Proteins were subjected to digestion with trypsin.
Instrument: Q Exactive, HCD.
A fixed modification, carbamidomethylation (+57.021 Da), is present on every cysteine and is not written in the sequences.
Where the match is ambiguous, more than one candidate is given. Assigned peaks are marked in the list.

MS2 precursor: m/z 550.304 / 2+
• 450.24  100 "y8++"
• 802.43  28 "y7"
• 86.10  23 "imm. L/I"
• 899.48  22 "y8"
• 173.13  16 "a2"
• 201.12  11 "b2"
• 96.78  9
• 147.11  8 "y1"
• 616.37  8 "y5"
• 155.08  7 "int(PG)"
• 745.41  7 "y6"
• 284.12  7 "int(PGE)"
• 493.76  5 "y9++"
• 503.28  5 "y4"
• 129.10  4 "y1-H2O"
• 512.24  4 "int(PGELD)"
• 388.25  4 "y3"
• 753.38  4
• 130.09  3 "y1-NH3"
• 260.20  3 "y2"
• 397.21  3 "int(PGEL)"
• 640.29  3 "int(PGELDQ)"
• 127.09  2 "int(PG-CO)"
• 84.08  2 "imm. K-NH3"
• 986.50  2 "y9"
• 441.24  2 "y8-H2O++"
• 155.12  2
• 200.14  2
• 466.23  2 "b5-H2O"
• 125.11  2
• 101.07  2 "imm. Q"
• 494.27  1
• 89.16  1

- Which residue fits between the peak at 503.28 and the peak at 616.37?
  Measured gap 113.09 versus residue mass 113.08: a match to leucine or isoleucine (L/I).

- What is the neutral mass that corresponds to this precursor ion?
  1098.593 Da, obtained as 2 × (m/z − 1.00728).

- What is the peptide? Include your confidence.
  - LSPGELDQIK, 99%

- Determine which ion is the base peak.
  The peak at m/z 450.24 is the ion y8++, which here means the last 8 residues (PGELDQIK), charge 2+.

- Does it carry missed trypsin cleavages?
  None present.

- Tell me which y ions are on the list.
  y1, y2, y3, y4, y5, y6, y7, y8 and y9.

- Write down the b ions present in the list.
  b2.